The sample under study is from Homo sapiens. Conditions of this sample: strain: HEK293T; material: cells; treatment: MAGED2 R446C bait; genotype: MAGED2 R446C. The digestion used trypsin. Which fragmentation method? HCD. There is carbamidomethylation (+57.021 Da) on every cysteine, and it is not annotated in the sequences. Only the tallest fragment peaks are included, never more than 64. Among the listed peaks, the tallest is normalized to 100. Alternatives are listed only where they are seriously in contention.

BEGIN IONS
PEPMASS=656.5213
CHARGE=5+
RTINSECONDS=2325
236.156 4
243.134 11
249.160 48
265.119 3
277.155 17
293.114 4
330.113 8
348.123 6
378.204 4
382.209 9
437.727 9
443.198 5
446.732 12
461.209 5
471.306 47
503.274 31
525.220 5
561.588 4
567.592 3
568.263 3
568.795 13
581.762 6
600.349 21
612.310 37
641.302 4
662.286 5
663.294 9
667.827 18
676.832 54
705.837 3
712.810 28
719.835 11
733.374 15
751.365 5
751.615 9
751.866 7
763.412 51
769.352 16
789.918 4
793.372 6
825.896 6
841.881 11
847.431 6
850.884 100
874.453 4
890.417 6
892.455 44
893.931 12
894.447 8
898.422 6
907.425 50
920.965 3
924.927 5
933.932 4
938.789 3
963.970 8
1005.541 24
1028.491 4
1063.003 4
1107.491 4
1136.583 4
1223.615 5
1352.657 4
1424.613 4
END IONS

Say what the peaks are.
471.306 → y4
236.156 → y4(2+)
600.349 → y5 +E
763.412 → y6 +Y
382.209 → y6(2+)
892.455 → y7 +E
446.732 → y7(2+)
1005.541 → y8 +L
503.274 → y8(2+)
1136.583 → y9 +M
568.795 → y9(2+)
1223.615 → y10 +S
612.310 → y10(2+)
1352.657 → y11 +E
676.832 → y11(2+)
733.374 → y12(2+) +I
789.918 → y13(2+) +L
847.431 → y14(2+) +D
920.965 → y15(2+) +F
938.789 → y23(3+)
277.155 → b2 +YL
378.204 → b3 +T
663.294 → b11(2+)
719.835 → b12(2+) +L
793.372 → b13(2+) +F
850.884 → b14(2+) +D
567.592 → b14(3+)
907.425 → b15(2+) +L
963.970 → b16(2+) +I
1028.491 → b17(2+) +E
874.453 → y7-H2O
437.727 → y7-H2O(2+)
667.827 → y11-H2O(2+)
841.881 → b14-H2O(2+)
898.422 → b15-H2O(2+)
1063.003 → b18-H2O(2+)
249.160 → a2
243.134 → int(IE)
265.119 → int(EY-CO)
293.114 → int(EY)
330.113 → int(ESM-H2O)
348.123 → int(ESM)
461.209 → int(IESM)

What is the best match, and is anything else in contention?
{"YLTSEAEEHHQLFDLIESMLEYEPAKR": 0.99}

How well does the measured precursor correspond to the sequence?
Computed m/z 656.5193, giving +3.0 ppm error.

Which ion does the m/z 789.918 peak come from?
The peak at m/z 789.918 is the ion y13(2+), which here means the last 13 residues (LIESMLEYEPAKR), charge 2+.